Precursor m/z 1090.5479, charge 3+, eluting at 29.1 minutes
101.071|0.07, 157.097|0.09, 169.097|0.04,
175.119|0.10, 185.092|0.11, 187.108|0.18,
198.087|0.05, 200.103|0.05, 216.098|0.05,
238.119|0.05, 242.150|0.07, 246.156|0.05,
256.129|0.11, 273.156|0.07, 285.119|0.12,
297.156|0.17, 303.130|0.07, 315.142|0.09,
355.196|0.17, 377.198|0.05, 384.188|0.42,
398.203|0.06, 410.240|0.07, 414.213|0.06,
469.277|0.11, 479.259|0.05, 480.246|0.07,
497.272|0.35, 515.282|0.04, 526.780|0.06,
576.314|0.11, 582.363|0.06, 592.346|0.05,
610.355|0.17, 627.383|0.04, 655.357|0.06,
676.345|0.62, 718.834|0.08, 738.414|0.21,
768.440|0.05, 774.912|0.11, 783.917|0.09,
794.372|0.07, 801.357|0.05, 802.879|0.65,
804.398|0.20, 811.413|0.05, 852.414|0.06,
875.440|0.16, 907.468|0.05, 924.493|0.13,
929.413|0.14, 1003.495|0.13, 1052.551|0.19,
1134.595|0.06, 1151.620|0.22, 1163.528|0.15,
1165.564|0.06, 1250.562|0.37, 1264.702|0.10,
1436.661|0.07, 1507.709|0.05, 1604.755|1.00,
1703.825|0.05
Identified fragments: 101.071: imm Q, 157.097: a2+, 169.097: internal PA, 175.119: y1+, 185.092: b2+, 198.087: internal NT-H2O, 200.103: internal AQ, 216.098: internal NT, 238.119: b3-H2O+, 242.150: internal QI, 246.156: y2+, 256.129: b3+, 285.119: internal SNT-H2O, 297.156: internal PAQ, 303.130: internal SNT, 315.142: internal QW, 355.196: internal PAK[Carboxymethyl], 377.198: y3+, 384.188: b4+, 398.203: internal AQPT, 410.240: internal PAQI, 414.213: internal WQV, 469.277: a5+, 479.259: b5-H2O+, 480.246: b5-NH3+, 497.272: b5+, 582.363: a6+, 592.346: b6-H2O+, 610.355: b6+, 676.345: y6+, 718.834: y12++, 738.414: b7+, 794.372: y14-NH3++, 802.879: y14++, 804.398: y7+, 852.414: y15++, 875.440: y8+, 907.468: b8-NH3+, 924.493: b8+, 1003.495: y9+, 1052.551: b9+, 1134.595: b10-NH3+, 1151.620: b10+, 1163.528: y10+, 1250.562: y11+, 1264.702: b11+, 1436.661: y12+, 1507.709: y13+, 1604.755: y14+, 1703.825: y15+
Best hit: SPAQILQWQVLSNTVPAK[Carboxymethyl]SC[Carbamidomethyl]QAQPTTMAR (prob. 75%); another sequence or form (prob. 25%)
Measured neutral mass: 3268.622 Da

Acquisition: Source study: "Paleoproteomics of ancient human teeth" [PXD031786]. Sample: Homo sapiens. Conditions of this sample: material: ancient tooth. Proteins were subjected to digestion with trypsin. Instrument used: Orbitrap Exploris 480.